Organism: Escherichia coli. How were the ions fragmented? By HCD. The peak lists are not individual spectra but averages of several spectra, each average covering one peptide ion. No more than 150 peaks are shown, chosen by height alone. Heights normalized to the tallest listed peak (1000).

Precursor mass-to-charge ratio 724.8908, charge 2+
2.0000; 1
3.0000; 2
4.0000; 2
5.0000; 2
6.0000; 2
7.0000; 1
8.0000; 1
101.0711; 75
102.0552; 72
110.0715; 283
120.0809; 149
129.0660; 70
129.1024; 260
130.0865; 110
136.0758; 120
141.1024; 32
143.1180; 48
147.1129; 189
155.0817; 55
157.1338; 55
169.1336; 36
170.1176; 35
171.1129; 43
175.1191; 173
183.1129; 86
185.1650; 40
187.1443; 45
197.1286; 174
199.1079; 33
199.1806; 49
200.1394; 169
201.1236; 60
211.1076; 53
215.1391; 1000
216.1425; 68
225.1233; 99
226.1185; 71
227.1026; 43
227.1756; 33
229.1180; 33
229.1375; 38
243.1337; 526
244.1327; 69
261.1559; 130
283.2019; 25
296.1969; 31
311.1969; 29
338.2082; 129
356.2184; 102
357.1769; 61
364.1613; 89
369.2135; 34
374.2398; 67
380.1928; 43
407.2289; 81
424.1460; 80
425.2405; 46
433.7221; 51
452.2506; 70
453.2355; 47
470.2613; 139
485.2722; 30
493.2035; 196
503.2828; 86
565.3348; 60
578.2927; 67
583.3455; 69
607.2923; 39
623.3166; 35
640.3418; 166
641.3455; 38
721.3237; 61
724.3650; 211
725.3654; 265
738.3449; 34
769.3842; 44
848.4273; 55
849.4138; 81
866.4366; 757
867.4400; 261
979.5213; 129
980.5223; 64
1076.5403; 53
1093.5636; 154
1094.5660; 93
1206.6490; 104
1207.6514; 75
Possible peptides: {"EILNLPEHELNK": "very high"}
Modifications: none | Monoisotopic mass: 1447.7671 Da | Explained intensity: 70% | Bond coverage: 10 of 11 | Protein: Oligopeptide transport ATP-binding protein OppD (oppD, P76027) | Order not fixed by the main ion series: E1-I2
Peak annotations: y1 at 147.11, y2 at 261.16, y3 at 374.24, y4 at 503.28, y5 at 640.34, y6 at 769.38, y7 at 866.44, y7²⁺ at 433.72, y8 at 979.52, y9 at 1093.56, y10 at 1206.65, b2 at 243.13, b3 at 356.22, b4 at 470.26, b5 at 583.35, y1-H2O at 129.10, y1-NH3 at 130.09, y2-NH3 at 244.13, y4-H2O at 485.27, y5-NH3 at 623.32, y7-H2O at 848.43, y7-NH3 at 849.41, y9-NH3 at 1076.54, b2-H2O at 225.12, b3-H2O at 338.21, b4-H2O at 452.25, b4-NH3 at 453.24, b5-H2O at 565.33, a1 at 102.06, a2 at 215.14, int(PE-CO) at 199.11, int(IL-CO) at 199.18, int(PE) at 227.10, int(IL) at 227.18, int(ELN) at 357.18, int(PEH) at 364.16, int(HEL) at 380.19, int(PEHE) at 493.20, immonium H at 110.07, a2 iso1 at 216.14, y5 iso1 at 641.35, y7 iso1 at 867.44, y8 iso1 at 980.52, y9 iso1 at 1094.57, y10 iso1 at 1207.65